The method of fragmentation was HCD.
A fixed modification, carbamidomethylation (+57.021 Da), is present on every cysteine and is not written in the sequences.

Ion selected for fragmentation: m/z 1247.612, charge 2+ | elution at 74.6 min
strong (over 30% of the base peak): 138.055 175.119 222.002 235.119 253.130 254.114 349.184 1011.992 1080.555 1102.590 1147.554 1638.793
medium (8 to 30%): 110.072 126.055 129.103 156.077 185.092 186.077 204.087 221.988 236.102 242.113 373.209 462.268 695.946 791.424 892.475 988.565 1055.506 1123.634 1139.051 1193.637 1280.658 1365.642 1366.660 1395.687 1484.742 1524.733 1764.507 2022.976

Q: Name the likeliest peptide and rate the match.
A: SLPSSPSSLNEDSLSTTSELLSSR - high

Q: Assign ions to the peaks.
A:
mz,ion
175.119,y1
349.184,y3
462.268,y4
791.424,y7
892.475,y8
1080.555,y10
1193.637,y11
1280.658,y12
1395.687,y13
1524.733,y14
1638.793,y15
2022.976,y19
1011.992,y19^2
1055.506,y20^2
1147.554,y22^2
1139.051,y22-17^2
185.092,PS internal

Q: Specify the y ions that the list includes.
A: y1, y3, y4, y7, y8, y10, y11, y12, y13, y14, y15, y19, y20 and y22.

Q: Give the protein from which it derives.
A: DENN domain-containing protein 2B (DENND2B, P78524), residues 585 to 608.

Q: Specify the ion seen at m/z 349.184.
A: The peak at m/z 349.184 belongs to y3, i.e. the last 3 residues (SSR), charge 1+.